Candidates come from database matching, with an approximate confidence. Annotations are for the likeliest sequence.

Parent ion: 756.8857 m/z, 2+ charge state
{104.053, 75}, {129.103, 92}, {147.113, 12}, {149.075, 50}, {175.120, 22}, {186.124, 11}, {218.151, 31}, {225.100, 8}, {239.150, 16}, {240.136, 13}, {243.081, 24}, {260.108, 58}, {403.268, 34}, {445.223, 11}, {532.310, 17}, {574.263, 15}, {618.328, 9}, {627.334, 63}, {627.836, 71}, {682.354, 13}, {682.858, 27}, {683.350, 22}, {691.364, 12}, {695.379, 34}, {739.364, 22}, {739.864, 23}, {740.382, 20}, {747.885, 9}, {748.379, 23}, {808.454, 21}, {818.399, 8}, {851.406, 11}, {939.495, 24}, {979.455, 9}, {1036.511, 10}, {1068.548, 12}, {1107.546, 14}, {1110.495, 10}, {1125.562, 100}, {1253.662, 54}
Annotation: 147.113: y(1) | 218.151: y(2) | 403.268: y(4) | 532.310: y(5) | 695.379: y(6) | 808.454: y(7) | 939.495: y(8) | 1068.548: y(9) | 1125.562: y(10) | 1253.662: y(11) | 627.334: y(11)^2 | 691.364: y(12)^2 | 260.108: b(2) | 445.223: b(4) | 574.263: b(5) | 818.399: b(7) | 1110.495: b(9) | 129.103: y(1)-18 | 1107.546: y(10)-18 | 618.328: y(11)-18^2 | 682.354: y(12)-18^2 | 682.858: y(12)-17^2 | 243.081: b(2)-17 | 747.885: p-18^2 | 748.379: p-17^2 | 186.124: internal KG | 104.053: immonium M | 627.836: y(11)^2 M+1
Best hit: MQKGEMLYEGKAK (0.99)
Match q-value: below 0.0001 | Measured neutral mass: 1511.757 Da | Residues the ladder does not order: G10-K11

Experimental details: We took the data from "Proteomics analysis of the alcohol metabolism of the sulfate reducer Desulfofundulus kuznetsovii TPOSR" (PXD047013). organism=Desulfofundulus sp. TPOSR. Sample details: strain: TPOSR (DSM 110707); genome: GCF_011393055.1; material: cells; treatment: lactate (20 mM) as electron donor; time: mid-exponential phase. The peptides result from digestion with trypsin. Instrument and fragmentation method: Orbitrap Exploris 480, HCD.